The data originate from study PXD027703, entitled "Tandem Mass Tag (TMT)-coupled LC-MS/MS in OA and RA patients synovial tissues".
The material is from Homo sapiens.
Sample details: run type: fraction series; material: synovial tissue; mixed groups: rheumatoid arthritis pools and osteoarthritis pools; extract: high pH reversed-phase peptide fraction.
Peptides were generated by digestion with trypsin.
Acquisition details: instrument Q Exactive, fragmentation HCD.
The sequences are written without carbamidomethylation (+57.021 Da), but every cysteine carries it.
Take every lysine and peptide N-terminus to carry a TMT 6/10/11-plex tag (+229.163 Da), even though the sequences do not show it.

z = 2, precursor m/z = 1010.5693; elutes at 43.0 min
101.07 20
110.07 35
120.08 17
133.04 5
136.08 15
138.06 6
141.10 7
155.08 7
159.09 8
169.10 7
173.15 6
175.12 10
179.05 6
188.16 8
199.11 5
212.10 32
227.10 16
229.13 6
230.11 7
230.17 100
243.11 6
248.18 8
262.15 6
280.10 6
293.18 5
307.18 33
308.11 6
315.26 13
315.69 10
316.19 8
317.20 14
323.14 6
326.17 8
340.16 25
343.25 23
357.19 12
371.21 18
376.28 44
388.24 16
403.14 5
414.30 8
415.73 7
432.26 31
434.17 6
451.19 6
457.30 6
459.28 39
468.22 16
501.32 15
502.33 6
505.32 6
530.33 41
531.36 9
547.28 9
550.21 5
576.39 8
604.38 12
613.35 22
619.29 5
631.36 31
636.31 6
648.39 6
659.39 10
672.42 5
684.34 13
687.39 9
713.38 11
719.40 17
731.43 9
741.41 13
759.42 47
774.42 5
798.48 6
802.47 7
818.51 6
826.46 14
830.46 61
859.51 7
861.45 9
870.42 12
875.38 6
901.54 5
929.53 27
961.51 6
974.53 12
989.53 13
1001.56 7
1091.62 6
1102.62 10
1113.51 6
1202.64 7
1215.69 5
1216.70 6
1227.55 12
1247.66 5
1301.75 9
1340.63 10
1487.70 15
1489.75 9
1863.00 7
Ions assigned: 376.28: y1+ +K; 576.39: y3+ +TV; 818.51: y5+ +LE; 1091.62: y8+ +GTD; 1301.75: y10+ +PI; 343.25: b1+ +L; 414.30: b2+ +A; 501.32: b3+ +S; 719.40: b5+ +MS; 929.53: b7+ +PI; 1202.64: b10+ +GTD; 830.46: y14-H2O++; 315.26: a1+; 901.54: a7+; 1001.56: parent-H2O++; 230.17: cleaved tag
ID: LASMSPIGTDLETVK (high, 90%)
Molecular formula: C83[13C]8H156N18[15N]2O28S; Calculated mass: 2019.1328 Da; Precursor error: -4.3 ppm; Explained intensity: 27%; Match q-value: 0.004; Protein match: Dystonin (DST, Q03001); Protein positions: 6290-6304; Precursor neutral mass: 2019.124 Da; Order not shown by the fragments: M4-S5, P6-I7, G8-D10, L11-E12, T13-V14